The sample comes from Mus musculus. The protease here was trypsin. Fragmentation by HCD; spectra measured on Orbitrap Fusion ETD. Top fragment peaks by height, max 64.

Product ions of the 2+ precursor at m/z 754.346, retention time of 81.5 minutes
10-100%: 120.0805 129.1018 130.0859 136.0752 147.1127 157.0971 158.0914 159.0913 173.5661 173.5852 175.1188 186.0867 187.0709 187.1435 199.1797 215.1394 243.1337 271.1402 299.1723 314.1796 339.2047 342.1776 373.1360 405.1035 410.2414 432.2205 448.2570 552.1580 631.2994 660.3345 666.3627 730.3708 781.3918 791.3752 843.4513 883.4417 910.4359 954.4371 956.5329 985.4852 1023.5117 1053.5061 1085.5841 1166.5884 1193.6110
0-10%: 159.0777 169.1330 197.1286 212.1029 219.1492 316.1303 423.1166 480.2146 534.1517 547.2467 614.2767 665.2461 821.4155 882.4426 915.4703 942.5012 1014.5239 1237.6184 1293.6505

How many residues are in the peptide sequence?
12 amino acid residues.

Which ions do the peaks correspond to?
{"y1-NH3": 158.0914, "imm(W)": 159.0913, "y1": 175.1188, "b3-H2O": 405.1035, "b3": 423.1166, "b4-H2O": 534.1517, "b4": 552.1580, "y5-NH3": 614.2767, "y5": 631.2994, "b5": 665.2461, "y6": 730.3708, "y7": 843.4513, "y8": 956.5329, "y9": 1085.5841}

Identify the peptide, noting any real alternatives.
C[+45.9877]SWEILVPNMNR [0.99]
Looks chimeric with: GVNAIVYMIDAADR/2 at m/z 754.38, with b2 157.0971, b3 271.1402, b4 342.1776, y4 432.2205, y5 547.2467, y6 660.3345, y7 791.3752, y8 954.4371, y9 1053.5061, y10 1166.5884